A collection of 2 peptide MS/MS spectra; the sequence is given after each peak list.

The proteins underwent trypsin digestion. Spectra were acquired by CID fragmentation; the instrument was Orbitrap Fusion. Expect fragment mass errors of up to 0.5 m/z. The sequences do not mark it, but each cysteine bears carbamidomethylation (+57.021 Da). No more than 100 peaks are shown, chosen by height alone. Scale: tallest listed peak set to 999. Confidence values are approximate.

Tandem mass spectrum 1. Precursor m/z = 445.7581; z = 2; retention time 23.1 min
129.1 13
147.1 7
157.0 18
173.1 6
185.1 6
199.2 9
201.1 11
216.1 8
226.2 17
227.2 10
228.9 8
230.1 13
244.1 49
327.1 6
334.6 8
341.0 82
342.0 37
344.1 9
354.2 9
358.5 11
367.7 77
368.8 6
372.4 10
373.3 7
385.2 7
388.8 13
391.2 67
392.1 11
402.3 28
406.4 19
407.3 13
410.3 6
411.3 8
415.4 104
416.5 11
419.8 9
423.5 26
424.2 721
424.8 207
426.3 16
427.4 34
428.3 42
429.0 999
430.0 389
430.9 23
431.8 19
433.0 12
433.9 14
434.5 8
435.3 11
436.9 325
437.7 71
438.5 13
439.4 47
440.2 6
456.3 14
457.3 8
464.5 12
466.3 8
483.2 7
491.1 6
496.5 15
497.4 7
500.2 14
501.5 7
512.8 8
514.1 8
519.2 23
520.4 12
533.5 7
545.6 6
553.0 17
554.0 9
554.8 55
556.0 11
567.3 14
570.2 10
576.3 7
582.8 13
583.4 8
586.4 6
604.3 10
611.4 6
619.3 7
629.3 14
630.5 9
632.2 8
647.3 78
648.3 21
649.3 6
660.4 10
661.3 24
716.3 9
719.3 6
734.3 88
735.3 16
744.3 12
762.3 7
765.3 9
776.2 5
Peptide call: DGAKKFPK
Confidence in the match: 90%
Explained peaks: 436.9 -> parent-H2O++; 391.2 -> y3; 519.2 -> y4; 392.1 -> y3 iso1

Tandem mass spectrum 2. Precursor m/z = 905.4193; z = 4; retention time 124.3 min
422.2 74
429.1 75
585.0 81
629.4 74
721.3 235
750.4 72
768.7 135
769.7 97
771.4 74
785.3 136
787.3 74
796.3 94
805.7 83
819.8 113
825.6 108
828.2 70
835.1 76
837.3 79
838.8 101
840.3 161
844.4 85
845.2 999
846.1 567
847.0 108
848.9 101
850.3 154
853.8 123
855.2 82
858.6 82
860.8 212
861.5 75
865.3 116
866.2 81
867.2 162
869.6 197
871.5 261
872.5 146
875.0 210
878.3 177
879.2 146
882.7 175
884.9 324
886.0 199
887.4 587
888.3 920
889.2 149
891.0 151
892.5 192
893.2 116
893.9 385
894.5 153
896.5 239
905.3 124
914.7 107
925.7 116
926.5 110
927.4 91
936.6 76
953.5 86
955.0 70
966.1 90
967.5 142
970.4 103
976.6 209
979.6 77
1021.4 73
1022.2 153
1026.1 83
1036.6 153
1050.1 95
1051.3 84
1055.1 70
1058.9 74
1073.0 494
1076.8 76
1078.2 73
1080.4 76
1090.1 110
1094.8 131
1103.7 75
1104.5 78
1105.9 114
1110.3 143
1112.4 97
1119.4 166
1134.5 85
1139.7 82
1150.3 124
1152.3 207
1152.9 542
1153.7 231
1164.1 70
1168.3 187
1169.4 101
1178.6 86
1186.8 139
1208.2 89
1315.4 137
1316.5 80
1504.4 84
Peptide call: VSLTCMITDFFPEDITVEWQWNGQPAENYK
Confidence in the match: 90%
Explained peaks: 888.3 -> b8-H2O or y8-H2O; 1152.9 -> y19++; 721.3 -> y6; 875.0 -> y14++; 1315.4 -> b11; 925.7 -> y15++; 825.6 -> y13++; 1050.1 -> b18++; 1316.5 -> b11 iso1; 787.3 -> b7-H2O; 1021.4 -> b9